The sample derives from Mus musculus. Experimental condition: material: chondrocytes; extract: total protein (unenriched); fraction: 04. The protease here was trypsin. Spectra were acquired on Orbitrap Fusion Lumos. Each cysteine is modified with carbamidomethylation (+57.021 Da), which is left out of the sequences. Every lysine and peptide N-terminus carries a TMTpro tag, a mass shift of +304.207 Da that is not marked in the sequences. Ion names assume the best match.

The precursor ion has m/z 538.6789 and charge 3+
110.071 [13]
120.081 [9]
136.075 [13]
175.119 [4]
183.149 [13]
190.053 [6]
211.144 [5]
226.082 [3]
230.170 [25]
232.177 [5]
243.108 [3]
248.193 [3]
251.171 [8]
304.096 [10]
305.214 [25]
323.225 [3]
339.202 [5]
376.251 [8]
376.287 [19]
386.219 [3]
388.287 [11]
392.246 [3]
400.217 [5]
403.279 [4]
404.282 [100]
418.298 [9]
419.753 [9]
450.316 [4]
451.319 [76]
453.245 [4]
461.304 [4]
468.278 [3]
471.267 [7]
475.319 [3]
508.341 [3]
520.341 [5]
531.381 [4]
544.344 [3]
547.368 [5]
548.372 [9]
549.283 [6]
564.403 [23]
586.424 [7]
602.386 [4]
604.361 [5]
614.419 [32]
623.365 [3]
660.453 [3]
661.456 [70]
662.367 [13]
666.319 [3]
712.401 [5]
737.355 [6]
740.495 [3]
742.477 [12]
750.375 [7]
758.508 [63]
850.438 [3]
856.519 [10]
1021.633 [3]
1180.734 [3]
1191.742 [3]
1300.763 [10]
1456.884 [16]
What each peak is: 451.319 is y1+ +K; 564.403 is y2+ +I; 661.456 is y3+ +P; 758.508 is y4+ +P; 404.282 is b1+ +V; 614.419 is b3+ +PL; 742.477 is b4+ +Q; 856.519 is b5+ +N; 740.495 is y4-H2O+; 376.287 is a1+; 586.424 is a3+; 183.149 is int(PL-CO); 211.144 is int(PL); 243.108 is int(QN); 339.202 is int(PLQ); 453.245 is int(PLQN); 305.214 is intact tag
Rank 1: VPLQNPPIK 0.99
Mods: only the fixed ones
Formula: C63[13C]14H130N14[15N]4O18
Monoisotopic mass: 1613.0162 Da
Explained intensity: 61%
Cleavages seen: 7 of 8
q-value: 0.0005
Protein: Dedicator of cytokinesis protein 8 (Dock8, Q8C147)
Organism: Mus musculus
Order not fixed by the main ion series: P2-L3